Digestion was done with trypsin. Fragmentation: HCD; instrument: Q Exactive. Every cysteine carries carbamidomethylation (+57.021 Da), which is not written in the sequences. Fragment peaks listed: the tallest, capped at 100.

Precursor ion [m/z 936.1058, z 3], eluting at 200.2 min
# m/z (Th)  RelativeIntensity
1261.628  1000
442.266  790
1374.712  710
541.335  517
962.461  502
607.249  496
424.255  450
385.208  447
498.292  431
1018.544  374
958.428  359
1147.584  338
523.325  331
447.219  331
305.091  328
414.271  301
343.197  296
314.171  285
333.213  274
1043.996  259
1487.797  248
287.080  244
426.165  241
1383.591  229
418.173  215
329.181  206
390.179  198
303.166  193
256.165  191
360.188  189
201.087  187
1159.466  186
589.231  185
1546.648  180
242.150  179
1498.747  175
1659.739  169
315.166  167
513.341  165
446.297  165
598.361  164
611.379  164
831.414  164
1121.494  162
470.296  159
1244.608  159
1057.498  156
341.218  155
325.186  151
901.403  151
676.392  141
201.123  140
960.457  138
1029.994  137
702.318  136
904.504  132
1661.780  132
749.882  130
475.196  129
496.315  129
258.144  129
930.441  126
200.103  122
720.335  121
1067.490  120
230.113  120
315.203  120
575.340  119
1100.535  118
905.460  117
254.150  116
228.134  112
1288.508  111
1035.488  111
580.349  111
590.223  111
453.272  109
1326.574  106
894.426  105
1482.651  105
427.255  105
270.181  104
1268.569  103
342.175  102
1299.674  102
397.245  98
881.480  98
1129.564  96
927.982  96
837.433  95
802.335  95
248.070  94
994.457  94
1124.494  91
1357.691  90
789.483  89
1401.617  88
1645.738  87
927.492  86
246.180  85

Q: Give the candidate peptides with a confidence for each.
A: VTAGLVGPDAGKEM[Oxidation]GVYFDYICSGLGN
Estimated probability: 0.98
Next best: none in contention

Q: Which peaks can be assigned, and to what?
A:
b2	201.123
internal GLG	228.134
internal TAG	230.113
internal AGL	242.150
b3-H2O	254.150
internal SGL	258.144
internal GLV	270.181
internal CSG-H2O	287.080
y3	303.166
internal CSG	305.091
internal GKE	315.166
b4	329.181
internal AGLV	341.218
y4-H2O	342.175
internal TAGL	343.197
y4	360.188
a5	414.271
internal ICSG	418.173
b5-H2O	424.255
internal YFD	426.165
b5	442.266
y5	447.219
a6	513.341
b6-H2O	523.325
b6	541.335
b7-H2O	580.349
internal YFDY	589.231
y6-NH3	590.223
b7	598.361
y6	607.249
y7-H2O	702.318
y7	720.335
b16 2+	749.882
b17 2+	831.414
b10	881.480
b19 2+	962.461
b20-NH3 2+	1035.488
b20 2+	1043.996
b21 2+	1100.535
y21-H2O 2+	1124.494
b16	1498.747

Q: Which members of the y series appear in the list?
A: y3, y4, y5, y6 and y7.

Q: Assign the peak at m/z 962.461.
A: You are looking at b19 2+ at m/z 962.461, which corresponds to the first 19 residues (VTAGLVGPDAGKEMGVYFD), charge 2+.

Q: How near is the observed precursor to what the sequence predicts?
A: m/z (calc) = 936.1069; error = -1.2 ppm.

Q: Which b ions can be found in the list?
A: b2, b4, b5, b6, b7, b10, b16, b17, b19, b20 and b21.